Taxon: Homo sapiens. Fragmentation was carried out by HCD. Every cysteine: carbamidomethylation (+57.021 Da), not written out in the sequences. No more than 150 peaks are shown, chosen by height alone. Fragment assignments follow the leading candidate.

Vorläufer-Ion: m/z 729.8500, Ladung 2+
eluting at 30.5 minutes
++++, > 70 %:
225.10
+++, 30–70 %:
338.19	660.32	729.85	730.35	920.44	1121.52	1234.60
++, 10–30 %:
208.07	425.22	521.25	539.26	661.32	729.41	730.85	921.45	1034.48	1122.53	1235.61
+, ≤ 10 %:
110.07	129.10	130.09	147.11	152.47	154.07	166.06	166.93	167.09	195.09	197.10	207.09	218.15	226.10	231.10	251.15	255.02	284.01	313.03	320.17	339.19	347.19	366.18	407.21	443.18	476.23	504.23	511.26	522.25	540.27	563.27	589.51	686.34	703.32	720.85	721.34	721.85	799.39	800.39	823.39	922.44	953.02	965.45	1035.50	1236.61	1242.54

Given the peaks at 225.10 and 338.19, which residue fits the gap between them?
The step is 113.09; leucine or isoleucine (L/I) has residue mass 113.08 and matches it.

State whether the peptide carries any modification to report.
None.

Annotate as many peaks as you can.
147.11 y1+
218.15 y2+
347.19 y3+
563.27 y5+
660.32 y6+
823.39 y7+
920.44 y8+
1034.48 y9+
1121.52 y10+
1234.60 y11+
686.34 y12++
225.10 b2+
338.19 b3+
425.22 b4+
539.26 b5+
129.10 y1-H2O+
130.09 y1-NH3+
207.09 b2-H2O+
320.17 b3-H2O+
407.21 b4-H2O+
521.25 b5-H2O+
965.45 b9-H2O+
197.10 a2+
511.26 a5+
720.85 p-H2O++
721.34 p-NH3++
729.85 p++
251.15 internal HL
443.18 internal PSEE
110.07 H immonium
226.10 b2+ iso1
339.19 b3+ iso1
522.25 b5-H2O+ iso1
540.27 b5+ iso1
661.32 y6+ iso1
721.85 p-NH3++ iso1
730.35 p++ iso1
730.85 p++ iso2
921.45 y8+ iso1
922.44 y8+ iso2
1122.53 y10+ iso1
1235.61 y11+ iso1
1236.61 y11+ iso2

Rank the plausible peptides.
SHLSNPYPSEEAK
P(correct): 0.99

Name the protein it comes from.
Pre-B-cell leukemia transcription factor 1 (PBX1, P40424), residues 254 to 266; the same sequence is also encoded elsewhere (other genes: 2).

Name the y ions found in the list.
y1, y2, y3, y5, y6, y7, y8, y9, y10, y11 and y12.

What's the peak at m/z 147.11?
The signal at m/z 147.11 is annotated y1+: the last residue (K), charge 1+.

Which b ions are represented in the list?
b2, b3, b4 and b5.